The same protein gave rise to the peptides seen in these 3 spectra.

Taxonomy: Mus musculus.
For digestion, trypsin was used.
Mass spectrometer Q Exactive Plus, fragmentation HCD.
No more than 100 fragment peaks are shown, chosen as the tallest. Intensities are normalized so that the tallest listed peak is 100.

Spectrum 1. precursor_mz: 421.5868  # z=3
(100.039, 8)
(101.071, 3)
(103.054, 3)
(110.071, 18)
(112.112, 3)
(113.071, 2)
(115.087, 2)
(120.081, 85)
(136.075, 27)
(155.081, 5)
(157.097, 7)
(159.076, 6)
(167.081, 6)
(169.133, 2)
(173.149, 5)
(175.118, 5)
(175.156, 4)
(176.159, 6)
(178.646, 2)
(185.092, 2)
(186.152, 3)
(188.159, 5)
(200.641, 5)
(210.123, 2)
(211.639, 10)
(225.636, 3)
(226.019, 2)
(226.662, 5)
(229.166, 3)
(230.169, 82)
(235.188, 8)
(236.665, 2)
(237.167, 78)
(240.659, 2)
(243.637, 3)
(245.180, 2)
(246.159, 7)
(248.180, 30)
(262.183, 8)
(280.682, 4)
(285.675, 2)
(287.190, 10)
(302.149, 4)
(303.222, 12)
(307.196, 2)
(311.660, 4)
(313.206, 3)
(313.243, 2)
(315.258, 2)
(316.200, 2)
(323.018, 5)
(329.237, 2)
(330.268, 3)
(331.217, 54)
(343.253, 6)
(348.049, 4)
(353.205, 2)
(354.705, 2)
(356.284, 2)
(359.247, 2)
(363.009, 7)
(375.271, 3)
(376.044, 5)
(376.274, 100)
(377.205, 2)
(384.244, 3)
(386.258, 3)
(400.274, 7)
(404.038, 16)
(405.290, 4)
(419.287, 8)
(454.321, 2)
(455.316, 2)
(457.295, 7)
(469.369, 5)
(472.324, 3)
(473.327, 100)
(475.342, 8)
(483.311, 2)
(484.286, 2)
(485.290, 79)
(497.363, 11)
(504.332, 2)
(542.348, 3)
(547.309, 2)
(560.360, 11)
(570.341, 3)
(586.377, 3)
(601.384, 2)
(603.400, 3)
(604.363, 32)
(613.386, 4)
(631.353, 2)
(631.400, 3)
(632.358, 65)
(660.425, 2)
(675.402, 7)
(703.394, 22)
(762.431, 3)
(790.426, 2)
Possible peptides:
1. [TMT6plex]-TPGFASPK[TMT6plex] (secure)
Interpreted peaks:
imm(F)	120.081
internal PG	155.081
internal SP-CO	157.097
internal AS	159.076
internal SP-H2O	167.081
internal SP	185.092
tag ion	230.169
y2++	237.167
y3++	280.682
internal PGF	302.149
a1	303.222
y4-H2O++	307.196
y4++	316.200
b1	331.217
y1-NH3	359.247
y1	376.274
a2	400.274
y2-H2O	455.316
a3	457.295
y2	473.327
b3	485.290
y3-H2O	542.348
y3	560.360
a4	604.363
y4-H2O	613.386
y4	631.400
b4	632.358
a5	675.402
b5	703.394
a6	762.431
b6	790.426

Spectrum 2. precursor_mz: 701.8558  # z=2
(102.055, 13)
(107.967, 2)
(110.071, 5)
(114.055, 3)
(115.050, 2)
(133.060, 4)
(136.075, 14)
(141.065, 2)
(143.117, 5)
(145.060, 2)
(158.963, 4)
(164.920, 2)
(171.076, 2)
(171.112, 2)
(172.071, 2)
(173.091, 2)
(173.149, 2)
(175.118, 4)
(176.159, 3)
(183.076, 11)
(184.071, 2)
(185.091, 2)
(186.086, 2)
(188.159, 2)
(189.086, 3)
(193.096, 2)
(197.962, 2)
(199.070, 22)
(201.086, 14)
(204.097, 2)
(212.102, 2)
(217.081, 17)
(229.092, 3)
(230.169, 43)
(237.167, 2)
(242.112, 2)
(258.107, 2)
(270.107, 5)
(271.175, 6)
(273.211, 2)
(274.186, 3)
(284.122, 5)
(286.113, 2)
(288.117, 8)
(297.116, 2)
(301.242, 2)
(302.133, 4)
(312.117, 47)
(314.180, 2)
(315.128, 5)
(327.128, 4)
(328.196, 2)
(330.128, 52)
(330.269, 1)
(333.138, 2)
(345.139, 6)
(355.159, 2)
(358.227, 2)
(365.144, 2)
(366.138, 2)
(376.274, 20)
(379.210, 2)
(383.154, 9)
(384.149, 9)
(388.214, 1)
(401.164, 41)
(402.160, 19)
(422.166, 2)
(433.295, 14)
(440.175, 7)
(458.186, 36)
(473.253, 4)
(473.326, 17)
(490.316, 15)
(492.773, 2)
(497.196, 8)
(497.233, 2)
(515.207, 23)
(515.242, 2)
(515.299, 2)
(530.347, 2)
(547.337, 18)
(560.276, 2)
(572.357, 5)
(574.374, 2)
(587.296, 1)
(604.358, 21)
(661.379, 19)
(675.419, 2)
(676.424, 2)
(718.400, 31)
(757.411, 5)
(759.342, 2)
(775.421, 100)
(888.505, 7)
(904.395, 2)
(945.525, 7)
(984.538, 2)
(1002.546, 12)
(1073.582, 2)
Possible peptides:
1. [Acetyl]-ASEAGGIGGGGGGGK[TMT6plex] (secure)
Interpreted peaks:
imm(E)	102.055
b1	114.055
internal GG	115.050
internal GI-CO	143.117
internal GI	171.112
internal GGG	172.071
a2	173.091
b2-H2O	183.076
internal AGG	186.086
internal SE-CO	189.086
internal SE-H2O	199.070
b2	201.086
internal SE	217.081
internal GGGG	229.092
tag ion	230.169
internal EAG	258.107
internal SEA-H2O	270.107
internal SEA	288.117
a3	302.133
b3-H2O	312.117
internal EAGG	315.128
b3	330.128
internal SEAG	345.139
y1	376.274
b4-H2O	383.154
y8++	388.214
b4	401.164
y2	433.295
b5-H2O	440.175
b5	458.186
y3	490.316
b6-H2O	497.196
b6	515.207
y4	547.337
y5	604.358
y6	661.379
y7	718.400
y8	775.421
y9	888.505
y10	945.525
y11	1002.546
y12	1073.582

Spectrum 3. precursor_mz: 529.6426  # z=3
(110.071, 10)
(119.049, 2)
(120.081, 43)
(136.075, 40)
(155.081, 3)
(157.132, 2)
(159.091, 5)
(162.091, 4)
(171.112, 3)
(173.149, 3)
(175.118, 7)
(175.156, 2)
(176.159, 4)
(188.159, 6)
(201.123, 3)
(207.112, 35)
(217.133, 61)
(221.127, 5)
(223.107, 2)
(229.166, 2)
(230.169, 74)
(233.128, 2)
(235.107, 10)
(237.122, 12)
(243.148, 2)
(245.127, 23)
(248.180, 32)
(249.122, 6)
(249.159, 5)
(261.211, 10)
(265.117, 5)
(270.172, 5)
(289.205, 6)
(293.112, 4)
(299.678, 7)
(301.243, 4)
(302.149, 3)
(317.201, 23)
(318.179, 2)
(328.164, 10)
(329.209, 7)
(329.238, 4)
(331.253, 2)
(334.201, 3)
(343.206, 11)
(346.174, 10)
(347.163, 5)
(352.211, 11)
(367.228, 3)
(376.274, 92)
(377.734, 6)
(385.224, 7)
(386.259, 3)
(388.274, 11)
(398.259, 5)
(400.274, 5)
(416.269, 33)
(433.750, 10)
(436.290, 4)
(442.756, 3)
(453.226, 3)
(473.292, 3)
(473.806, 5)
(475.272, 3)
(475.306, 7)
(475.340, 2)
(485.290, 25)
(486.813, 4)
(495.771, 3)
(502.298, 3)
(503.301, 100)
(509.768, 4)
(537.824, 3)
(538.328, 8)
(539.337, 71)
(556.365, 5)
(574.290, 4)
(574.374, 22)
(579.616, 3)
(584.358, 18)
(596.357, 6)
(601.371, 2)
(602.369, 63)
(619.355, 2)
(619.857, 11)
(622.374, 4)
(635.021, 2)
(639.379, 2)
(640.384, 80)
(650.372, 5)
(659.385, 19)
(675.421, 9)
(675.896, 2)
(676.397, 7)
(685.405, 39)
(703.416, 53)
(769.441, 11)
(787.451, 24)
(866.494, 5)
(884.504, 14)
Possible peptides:
1. [TMT6plex]-SVSVTPFTYK[TMT6plex] (secure)
Interpreted peaks:
imm(F)	120.081
imm(Y)	136.075
internal VT	201.123
internal PF-CO	217.133
internal FT-CO	221.127
tag ion	230.169
internal TY-CO	237.122
internal PF	245.127
internal FT	249.122
internal TY	265.117
y2++	270.172
a1	289.205
b1	317.201
internal TPF-H2O	328.164
internal TPF	346.174
y1	376.274
y4-H2O++	385.224
a2	388.274
b2-H2O	398.259
b2	416.269
y5-H2O++	433.750
y5++	442.756
a3	475.306
b3-H2O	485.290
b3	503.301
y2	539.337
a4	574.374
b4-H2O	584.358
b4	602.369
y3-H2O	622.374
y3	640.384
a5	675.421
b5-H2O	685.405
b5	703.416
y4-H2O	769.441
y4	787.451
y5-H2O	866.494
y5	884.504

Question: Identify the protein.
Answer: Nuclear pore complex protein Nup153 (Nup153, E9Q3G8).

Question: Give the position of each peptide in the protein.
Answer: ASEAGGIGGGGGGGK (2-16), TPGFASPK (610-617), SVSVTPFTYK (1046-1055).

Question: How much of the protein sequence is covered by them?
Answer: 33 of its 1462 residues (2%).